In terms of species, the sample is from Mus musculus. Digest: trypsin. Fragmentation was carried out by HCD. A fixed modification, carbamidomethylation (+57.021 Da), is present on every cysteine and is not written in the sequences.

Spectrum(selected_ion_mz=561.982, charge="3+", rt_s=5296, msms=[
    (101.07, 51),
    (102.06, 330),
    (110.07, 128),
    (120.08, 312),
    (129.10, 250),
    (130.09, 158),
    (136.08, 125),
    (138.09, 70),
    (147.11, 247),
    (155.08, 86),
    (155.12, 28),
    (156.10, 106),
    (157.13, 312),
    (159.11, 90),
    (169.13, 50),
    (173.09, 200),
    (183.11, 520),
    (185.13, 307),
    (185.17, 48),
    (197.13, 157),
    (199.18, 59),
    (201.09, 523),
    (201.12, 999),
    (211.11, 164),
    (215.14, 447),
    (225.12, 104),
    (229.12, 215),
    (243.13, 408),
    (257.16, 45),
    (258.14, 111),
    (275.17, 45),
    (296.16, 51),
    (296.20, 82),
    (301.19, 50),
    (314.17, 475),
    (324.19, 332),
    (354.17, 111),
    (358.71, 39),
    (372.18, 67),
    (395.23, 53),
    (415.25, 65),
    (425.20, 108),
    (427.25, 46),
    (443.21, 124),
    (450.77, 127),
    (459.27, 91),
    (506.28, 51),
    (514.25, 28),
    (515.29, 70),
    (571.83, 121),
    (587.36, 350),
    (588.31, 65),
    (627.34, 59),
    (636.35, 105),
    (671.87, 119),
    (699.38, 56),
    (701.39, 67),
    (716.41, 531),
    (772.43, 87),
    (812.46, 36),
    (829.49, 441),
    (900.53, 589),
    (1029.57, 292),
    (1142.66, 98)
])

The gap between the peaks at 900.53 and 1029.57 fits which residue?
Peak-to-peak difference 129.04; matches glutamate (E), residue mass 129.04.

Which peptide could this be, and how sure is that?
EVLAELEALEGRVQK
How sure: 99%

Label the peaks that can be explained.
* 101.07 = imm. Q
* 102.06 = a1
* 129.10 = y1-H2O
* 130.09 = y1-NH3
* 138.09 = y2^2
* 147.11 = y1
* 157.13 = int LA-CO
* 173.09 = int AE-CO
* 185.13 = int LA
* 201.09 = int AE
* 201.12 = a2
* 211.11 = b2-H2O
* 215.14 = int EL-CO
* 225.12 = int EL-H2O
* 229.12 = b2
* 243.13 = int EL
* 257.16 = y4-NH3^2
* 258.14 = y2-NH3
* 275.17 = y2
* 296.16 = int LAE-H2O
* 314.17 = int LAE
* 324.19 = b3-H2O
* 354.17 = int ELE-H2O
* 358.71 = y6^2
* 372.18 = int ELE
* 395.23 = b4-H2O
* 415.25 = y7^2
* 427.25 = int LAEL
* 443.21 = int AELE
* 450.77 = y8^2
* 506.28 = y9-H2O^2
* 515.29 = y9^2
* 571.83 = y10^2
* 587.36 = y5
* 627.34 = y11-H2O^2
* 636.35 = y11^2
* 671.87 = y12^2
* 699.38 = y6-NH3
* 716.41 = y6
* 812.46 = y7-NH3
* 829.49 = y7
* 900.53 = y8
* 1029.57 = y9
* 1142.66 = y10

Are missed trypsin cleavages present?
1, after R12.

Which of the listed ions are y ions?
y1, y2, y5, y6, y7, y8, y9, y10, y11 and y12.